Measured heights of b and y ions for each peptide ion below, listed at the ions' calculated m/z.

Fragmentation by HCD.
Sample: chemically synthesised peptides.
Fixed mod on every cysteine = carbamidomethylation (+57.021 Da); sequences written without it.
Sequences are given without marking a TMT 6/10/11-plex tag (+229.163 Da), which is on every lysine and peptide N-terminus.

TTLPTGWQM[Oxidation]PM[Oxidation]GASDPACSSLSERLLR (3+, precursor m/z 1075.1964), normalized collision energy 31
175.119|4% <y(1)>,
279.198|1% <y(4)++>,
331.218|2% <b(1)>,
432.266|3% <b(2)>,
545.350|9% <b(3)>,
557.388|1% <y(4)>,
694.869|100% <y(12)++>,
800.472|2% <b(6)>,
859.928|1% <y(16)++>,
981.972|2% <y(18)++>,
986.551|3% <b(7)>,
1114.609|4% <b(8)>,
1261.645|3% <b(9)>,
1340.120|1% <y(24)++>,
1388.731|3% <y(12)>,
1503.758|2% <y(13)>,
1835.851|3% <b(15)>

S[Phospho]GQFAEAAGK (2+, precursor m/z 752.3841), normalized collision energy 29
376.276|50% <y(1)>,
397.169|76% <b(1)>,
433.297|94% <y(2)>,
454.190|6% <b(2)>,
504.334|71% <y(3)>,
575.371|100% <y(4)>,
582.249|44% <b(3)>,
704.414|93% <y(5)>,
729.317|31% <b(4)>,
775.451|59% <y(6)>,
800.354|24% <b(5)>,
922.520|55% <y(7)>,
929.397|33% <b(6)>,
1000.434|18% <b(7)>,
1050.578|11% <y(8)>,
1071.471|16% <b(8)>,
1107.600|68% <y(9)>,
1128.492|6% <b(9)>

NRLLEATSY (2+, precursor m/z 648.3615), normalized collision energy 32
182.081|46% <y(1)>,
269.113|61% <y(2)>,
344.213|4% <b(1)>,
363.745|12% <b(4)++>,
370.161|8% <y(3)>,
428.266|84% <b(5)++>,
463.785|38% <b(6)++>,
500.314|54% <b(2)>,
514.309|80% <b(7)++>,
557.825|100% <b(8)++>,
613.398|4% <b(3)>,
726.482|11% <b(4)>,
855.525|36% <b(5)>,
926.562|31% <b(6)>,
952.510|6% <y(8)>,
1027.610|26% <b(7)>,
1114.642|12% <b(8)>

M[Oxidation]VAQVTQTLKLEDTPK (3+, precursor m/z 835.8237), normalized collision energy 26
473.328|20% <y(2)>,
574.376|100% <y(3)>,
787.971|20% <b(10)++>,
966.547|80% <b(13)++>

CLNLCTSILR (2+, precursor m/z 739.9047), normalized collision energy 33
175.119|100% <y(1)>,
288.203|12% <y(2)>,
390.201|59% <b(1)>,
401.287|8% <y(3)>,
488.319|9% <y(4)>,
503.285|22% <b(2)>,
589.367|4% <y(5)>,
617.328|36% <b(3)>,
730.412|51% <b(4)>,
749.397|14% <y(6)>,
862.482|20% <y(7)>,
890.443|17% <b(5)>,
976.524|25% <y(8)>,
991.490|14% <b(6)>,
1078.522|26% <b(7)>,
1089.609|29% <y(9)>,
1191.606|16% <b(8)>,
1304.690|17% <b(9)>

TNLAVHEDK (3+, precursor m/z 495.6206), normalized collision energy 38
331.218|3% <b(1)>,
376.276|41% <y(1)>,
379.206|50% <y(4)++>,
428.740|3% <y(5)++>,
433.258|6% <b(6)++>,
445.261|32% <b(2)>,
491.303|45% <y(2)>,
497.780|2% <b(7)++>,
555.293|3% <b(8)++>,
558.345|55% <b(3)>,
620.345|69% <y(3)>,
629.382|100% <b(4)>,
728.450|49% <b(5)>,
757.404|21% <y(4)>,
856.473|4% <y(5)>,
927.510|1% <y(6)>